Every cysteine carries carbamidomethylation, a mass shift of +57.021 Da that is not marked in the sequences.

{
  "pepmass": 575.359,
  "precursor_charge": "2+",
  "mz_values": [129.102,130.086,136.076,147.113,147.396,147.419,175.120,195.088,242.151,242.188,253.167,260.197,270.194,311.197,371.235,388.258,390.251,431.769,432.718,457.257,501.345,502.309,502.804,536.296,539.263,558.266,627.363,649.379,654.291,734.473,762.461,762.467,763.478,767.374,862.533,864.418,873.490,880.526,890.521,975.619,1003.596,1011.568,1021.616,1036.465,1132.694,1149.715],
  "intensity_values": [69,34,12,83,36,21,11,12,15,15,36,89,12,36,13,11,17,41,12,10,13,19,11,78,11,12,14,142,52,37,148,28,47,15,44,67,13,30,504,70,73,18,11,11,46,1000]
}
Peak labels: 1149.715 (parent), 890.521 (b(7)), 762.461 (b(6)), 649.379 (b(5)), 260.197 (y(2)), 147.113 (y(1)), 536.296 (b(4)), 1003.596 (b(8)), 129.102 (y(1)-H2O), 862.533 (a(7)), 431.769 (y(7)-H2O^2), 734.473 (a(6)), 253.167 (b(2)-NH3), 130.086 (y(1)-NH3), 880.526 (y(7)), 502.309 (b(8)^2), 242.151 (int(LQ)), 242.188 (y(2)-H2O), 873.490 (b(7)-NH3), 371.235 (y(3)-NH3), 501.345 (y(4)), 270.194 (b(2)), 388.258 (y(3))
Proposed peptides:
  IRHEILQLK (confidence 0.99)
Modified residues: none | Chemical formula: C52H92N16O13 | Share of listed intensity explained: 81% | Backbone bonds with an ion: 6 of 8 | Observed mass: 1148.703 Da | Order taken from the database: I1-R2, H3-E4

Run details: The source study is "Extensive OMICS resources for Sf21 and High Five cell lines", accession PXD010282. The study covers Spodoptera frugiperda and Trichoplusia ni. Conditions of this sample: strain: High Five; material: cells; extract: tryptic peptides, high pH reversed-phase prefractionated; method: MaxQuant Andromeda peak list, HCD FTMS. Protease used: trypsin. Fragment peaks have been charge-reduced to 1+ wherever their charge could be determined.